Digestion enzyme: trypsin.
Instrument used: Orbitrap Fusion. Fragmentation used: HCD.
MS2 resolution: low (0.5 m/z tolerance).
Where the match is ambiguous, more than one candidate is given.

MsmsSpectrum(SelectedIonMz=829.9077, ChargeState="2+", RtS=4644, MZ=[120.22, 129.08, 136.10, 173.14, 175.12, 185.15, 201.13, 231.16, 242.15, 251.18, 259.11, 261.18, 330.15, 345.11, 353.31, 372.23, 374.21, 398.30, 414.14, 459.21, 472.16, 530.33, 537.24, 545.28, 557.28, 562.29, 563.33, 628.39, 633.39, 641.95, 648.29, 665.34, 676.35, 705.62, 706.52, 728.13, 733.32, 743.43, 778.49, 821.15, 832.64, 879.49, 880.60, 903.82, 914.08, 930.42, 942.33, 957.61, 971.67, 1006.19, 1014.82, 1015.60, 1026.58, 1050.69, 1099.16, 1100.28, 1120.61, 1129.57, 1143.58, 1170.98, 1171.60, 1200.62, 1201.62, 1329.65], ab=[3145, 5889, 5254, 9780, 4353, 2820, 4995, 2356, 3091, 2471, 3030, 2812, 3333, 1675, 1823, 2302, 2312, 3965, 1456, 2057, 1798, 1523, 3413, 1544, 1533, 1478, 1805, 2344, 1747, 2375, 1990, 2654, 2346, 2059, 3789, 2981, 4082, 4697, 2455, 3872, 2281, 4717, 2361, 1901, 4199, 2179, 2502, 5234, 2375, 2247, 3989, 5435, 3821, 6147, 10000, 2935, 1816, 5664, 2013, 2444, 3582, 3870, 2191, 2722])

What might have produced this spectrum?
  SIEEACFTLQYLNK [very strong]

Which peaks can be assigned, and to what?
261.18 y_2; 374.21 y_3; 537.24 y_4; 665.34 y_5; 778.49 y_6; 879.49 y_7; 1026.58 y_8; 1129.57 y_9; 1200.62 y_10; 1329.65 y_11; 201.13 b_2; 330.15 b_3; 459.21 b_4; 530.33 b_5; 633.39 b_6; 129.08 y_1-H2O; 648.29 y_5-NH3; 173.14 a_2; 821.15 p-H2O^2; 120.22 imm F; 136.10 imm Y; 880.60 y_7+i; 1201.62 y_10+i